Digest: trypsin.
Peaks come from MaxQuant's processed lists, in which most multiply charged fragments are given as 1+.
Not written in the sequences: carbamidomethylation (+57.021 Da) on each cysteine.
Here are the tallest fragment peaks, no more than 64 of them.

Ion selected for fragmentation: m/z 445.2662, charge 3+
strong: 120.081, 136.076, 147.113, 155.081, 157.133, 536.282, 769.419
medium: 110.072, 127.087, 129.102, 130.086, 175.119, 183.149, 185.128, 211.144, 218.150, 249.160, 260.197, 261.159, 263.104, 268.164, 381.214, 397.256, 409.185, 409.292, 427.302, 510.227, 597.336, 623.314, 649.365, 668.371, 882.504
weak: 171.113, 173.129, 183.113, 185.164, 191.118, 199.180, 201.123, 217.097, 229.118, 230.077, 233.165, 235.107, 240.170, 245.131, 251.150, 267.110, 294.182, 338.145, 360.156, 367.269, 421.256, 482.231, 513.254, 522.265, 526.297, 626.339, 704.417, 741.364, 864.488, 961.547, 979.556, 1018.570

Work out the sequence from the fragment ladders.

In neutral form, the 3+ precursor at m/z 445.2662 has a mass of 1332.777 Da.

y series, read from the C-terminus, starting from water plus a proton (19.018):
y1 147.113: +128.095 = K
y2 260.197: +113.084 = L/I
y3 397.256: +137.059 = H
y4 526.297: +129.041 = E
y5 597.336: +71.039 = A
y6 668.371: +71.035 = A
y7 769.419: +101.048 = T
y8 882.504: +113.085 = L/I
y9 979.556: +97.052 = P
From the final y ion to the whole peptide (MH+): 354.23 = residues left unassigned

So far the sequence reads {354.23}PLTAAEHLK, with masses in place of the unread parts. Leu and Ile weigh the same, so both are written L.

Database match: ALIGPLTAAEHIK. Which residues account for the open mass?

Gap 354.23 -> ALIG (354.227)
The whole peptide comes to 1332.777 Da, against 1332.777 measured.

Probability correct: 0.99
Labelled peaks: 110.072: imm H; 129.102: y1-H2O; 130.086: y1-NH3; 147.113: y1; 157.133: a2; 185.128: b2; 260.197: y2; 268.164: int(IGP); 338.145: int(AEH); 397.256: y3; 409.185: int(AAEH); 526.297: y4; 597.336: y5; 668.371: y6; 769.419: y7; 864.488: y8-H2O; 882.504: y8; 961.547: y9-H2O; 979.556: y9; 1018.570: y10-H2O